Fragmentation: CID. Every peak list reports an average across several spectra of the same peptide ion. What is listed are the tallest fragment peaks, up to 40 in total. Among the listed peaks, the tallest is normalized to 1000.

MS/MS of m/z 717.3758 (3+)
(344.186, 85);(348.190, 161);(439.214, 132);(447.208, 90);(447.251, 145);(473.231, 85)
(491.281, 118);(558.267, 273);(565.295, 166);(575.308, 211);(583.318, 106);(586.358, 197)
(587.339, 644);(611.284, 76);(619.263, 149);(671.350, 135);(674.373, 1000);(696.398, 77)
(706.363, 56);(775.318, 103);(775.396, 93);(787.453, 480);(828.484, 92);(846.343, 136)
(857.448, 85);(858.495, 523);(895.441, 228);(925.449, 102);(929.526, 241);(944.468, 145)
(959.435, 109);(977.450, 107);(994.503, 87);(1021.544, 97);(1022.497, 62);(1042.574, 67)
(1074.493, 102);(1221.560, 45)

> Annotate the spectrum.
b3: 348.190
b4: 447.251
b6: 575.308
y7: 587.339
y8: 674.373
b8: 775.396
y9: 787.453
y10: 858.495
y11: 929.526
b10-H2O: 959.435
b10: 977.450
b11: 1074.493
b12: 1221.560

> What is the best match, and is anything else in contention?
SLFVGAAESDPFAAISGAVAAAK 0.99

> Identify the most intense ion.
m/z 674.373, ion y8, the last 8 residues (SGAVAAAK), charge 1+.